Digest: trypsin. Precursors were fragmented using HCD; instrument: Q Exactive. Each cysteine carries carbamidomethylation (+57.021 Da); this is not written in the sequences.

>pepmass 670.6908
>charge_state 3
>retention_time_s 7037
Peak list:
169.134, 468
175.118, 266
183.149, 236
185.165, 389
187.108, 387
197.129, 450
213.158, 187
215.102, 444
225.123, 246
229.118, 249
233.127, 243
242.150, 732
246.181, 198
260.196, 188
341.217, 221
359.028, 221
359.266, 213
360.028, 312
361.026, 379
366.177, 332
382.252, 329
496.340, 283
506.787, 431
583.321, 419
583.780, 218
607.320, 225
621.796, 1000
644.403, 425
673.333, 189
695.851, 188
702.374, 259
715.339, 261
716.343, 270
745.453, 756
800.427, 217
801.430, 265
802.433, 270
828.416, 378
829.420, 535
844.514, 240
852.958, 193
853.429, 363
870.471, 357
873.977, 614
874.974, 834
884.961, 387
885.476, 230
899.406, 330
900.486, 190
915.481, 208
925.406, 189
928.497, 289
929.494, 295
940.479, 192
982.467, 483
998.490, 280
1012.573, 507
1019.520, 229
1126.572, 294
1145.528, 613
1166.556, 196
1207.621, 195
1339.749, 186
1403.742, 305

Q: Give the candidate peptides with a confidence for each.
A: IQVEHPVSEM[Oxidation]VTGIDIVK
Certainty: near certain, 99%
Alternative assignments: -

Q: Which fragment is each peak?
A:
y2 +VK	246.181
y3 +I	359.266
y6 +GID	644.403
y7 +T	745.453
y8 +V	844.514
y11 +SEM[Oxidation]	1207.621
y13 +PV	1403.742
y13 2+	702.374
y16 2+ +VEH	884.961
b2 +IQ	242.150
b3 +V	341.217
b5 +EH	607.320
b9	1019.520
b10 +M[Oxidation]	1166.556
b10 2+	583.780
y13-CH4SO	1339.749
y16-CH4SO 2+	852.958
y17-NH3 2+	940.479
b2-NH3	225.123
VEH internal	366.177

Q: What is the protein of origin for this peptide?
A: Pyruvate carboxylase n-terminal domain (pycB, O67483), residues 292 to 309.

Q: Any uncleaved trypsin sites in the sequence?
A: None present.